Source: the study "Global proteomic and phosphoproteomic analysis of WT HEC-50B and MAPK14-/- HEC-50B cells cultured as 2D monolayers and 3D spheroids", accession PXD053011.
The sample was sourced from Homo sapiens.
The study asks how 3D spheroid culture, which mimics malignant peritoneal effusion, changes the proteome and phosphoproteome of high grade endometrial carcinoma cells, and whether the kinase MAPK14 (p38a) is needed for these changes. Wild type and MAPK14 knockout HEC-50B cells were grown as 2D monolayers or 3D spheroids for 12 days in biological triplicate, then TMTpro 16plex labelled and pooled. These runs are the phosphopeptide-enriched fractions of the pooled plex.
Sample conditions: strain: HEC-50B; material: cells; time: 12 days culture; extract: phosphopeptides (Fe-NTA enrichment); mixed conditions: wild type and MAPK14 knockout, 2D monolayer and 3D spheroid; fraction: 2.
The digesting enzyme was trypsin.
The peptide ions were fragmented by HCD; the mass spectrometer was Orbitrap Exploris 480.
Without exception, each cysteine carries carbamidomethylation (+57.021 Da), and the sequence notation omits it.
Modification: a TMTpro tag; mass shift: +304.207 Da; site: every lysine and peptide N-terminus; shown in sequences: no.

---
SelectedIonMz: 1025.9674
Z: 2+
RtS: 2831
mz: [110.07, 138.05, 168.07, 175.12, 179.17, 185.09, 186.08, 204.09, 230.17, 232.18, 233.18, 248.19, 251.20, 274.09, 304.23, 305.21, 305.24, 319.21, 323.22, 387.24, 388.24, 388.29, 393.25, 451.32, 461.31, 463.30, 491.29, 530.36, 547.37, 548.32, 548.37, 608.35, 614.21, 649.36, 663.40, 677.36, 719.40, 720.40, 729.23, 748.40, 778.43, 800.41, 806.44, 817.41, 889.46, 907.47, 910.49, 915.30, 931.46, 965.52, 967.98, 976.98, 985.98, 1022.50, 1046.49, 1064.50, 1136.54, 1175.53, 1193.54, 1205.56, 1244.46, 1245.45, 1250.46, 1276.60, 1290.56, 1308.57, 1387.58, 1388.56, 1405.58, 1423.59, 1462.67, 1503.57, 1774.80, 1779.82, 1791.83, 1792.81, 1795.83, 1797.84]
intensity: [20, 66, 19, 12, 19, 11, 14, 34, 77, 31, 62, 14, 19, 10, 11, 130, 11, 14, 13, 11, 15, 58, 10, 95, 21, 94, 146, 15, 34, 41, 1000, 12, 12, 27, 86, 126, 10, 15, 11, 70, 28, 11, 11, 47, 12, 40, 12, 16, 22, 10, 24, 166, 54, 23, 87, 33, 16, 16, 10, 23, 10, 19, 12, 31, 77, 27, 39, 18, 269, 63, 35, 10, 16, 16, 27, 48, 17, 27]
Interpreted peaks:
* 305.21 = intact tag
* 451.32 = y1
* 463.30 = a1
* 491.29 = b1
* 530.36 = y2-H2O
* 548.32 = b2
* 548.37 = y2
* 649.36 = a3
* 663.40 = y3
* 677.36 = b3
* 720.40 = a4
* 748.40 = b4
* 778.43 = y4
* 817.41 = b5-H3PO4
* 889.46 = y5-H2O
* 907.47 = y5
* 931.46 = b6-H3PO4
* 976.98 = precursor-H3PO4^2+
* 1022.50 = y6
* 1046.49 = b7-H3PO4
* 1136.54 = y7
* 1175.53 = b8-H3PO4
* 1205.56 = y8-H3PO4
* 1276.60 = y9-H3PO4
* 1290.56 = b9-H3PO4
* 1388.56 = b9
* 1405.58 = b10-H3PO4
* 1462.67 = y11-H3PO4
* 1503.57 = b10
Ranked matches:
#1 WGEAS[Phospho]NDEDDPK - 99%
Modifications: phosphorylation on S5
Formula: C72[13C]14H130N17[15N]4O34P
Calculated mass: 2049.9178 Da
Precursor error: +1.2 ppm
Cleavages seen: 11 of 11
Source protein: snRNA-activating protein complex subunit 4 (SNAPC4, Q5SXM2)
Location: 64-75
Taxon: Homo sapiens
Order taken from the database: none